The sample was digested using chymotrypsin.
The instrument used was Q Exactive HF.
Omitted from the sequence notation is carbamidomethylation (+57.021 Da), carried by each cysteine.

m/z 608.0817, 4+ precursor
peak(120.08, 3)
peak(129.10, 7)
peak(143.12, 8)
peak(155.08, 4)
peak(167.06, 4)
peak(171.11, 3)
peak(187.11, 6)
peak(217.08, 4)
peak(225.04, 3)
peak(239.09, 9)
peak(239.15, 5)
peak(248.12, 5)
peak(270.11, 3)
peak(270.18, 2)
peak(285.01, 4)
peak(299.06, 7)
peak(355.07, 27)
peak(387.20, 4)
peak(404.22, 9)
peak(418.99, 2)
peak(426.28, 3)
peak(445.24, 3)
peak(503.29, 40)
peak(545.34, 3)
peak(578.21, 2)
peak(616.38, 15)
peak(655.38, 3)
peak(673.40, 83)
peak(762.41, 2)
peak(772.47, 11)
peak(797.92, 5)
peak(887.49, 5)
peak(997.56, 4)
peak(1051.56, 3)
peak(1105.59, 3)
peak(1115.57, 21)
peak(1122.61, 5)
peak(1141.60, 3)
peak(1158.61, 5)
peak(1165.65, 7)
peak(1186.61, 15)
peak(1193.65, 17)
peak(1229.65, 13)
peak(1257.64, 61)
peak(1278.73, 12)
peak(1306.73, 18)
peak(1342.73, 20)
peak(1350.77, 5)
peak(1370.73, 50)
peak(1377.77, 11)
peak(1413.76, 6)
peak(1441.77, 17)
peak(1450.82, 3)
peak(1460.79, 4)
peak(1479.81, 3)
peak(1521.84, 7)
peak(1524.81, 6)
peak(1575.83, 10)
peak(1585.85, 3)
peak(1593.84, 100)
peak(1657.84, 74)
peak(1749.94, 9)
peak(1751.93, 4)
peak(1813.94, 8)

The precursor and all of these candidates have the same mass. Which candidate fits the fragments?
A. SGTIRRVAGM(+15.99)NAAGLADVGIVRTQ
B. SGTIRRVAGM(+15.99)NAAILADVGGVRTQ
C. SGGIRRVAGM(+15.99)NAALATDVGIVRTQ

Option: C; peptide: SGGIRRVAGM(+15.99)NAALATDVGIVRTQ.

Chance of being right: 0.99
Marked peaks:
| m/z | ion |
|---|---|
| 143.12 | GI-CO internal |
| 171.11 | GI internal |
| 217.08 | TD internal |
| 248.12 | y2 |
| 270.18 | VGI internal |
| 387.20 | y3-NH3 |
| 404.22 | y3 |
| 426.28 | GIVR internal |
| 503.29 | y4 |
| 616.38 | y5 |
| 655.38 | y6-H2O |
| 673.40 | y6 |
| 772.47 | y7 |
| 887.49 | y8 |
| 1115.57 | b11 |
| 1122.61 | b12-CH4SO |
| 1158.61 | a12 |
| 1186.61 | b12 |
| 1193.65 | b13-CH4SO |
| 1229.65 | a13 |
| 1257.64 | b13 |
| 1306.73 | b14-CH4SO |
| 1342.73 | a14 |
| 1370.73 | b14 |
| 1377.77 | b15-CH4SO |
| 1441.77 | b15 |
| 1524.81 | b16-H2O |
| 1593.84 | b17-CH4SO |
| 1657.84 | b17 |
| 1749.94 | b19-CH4SO |
| 1813.94 | b19 |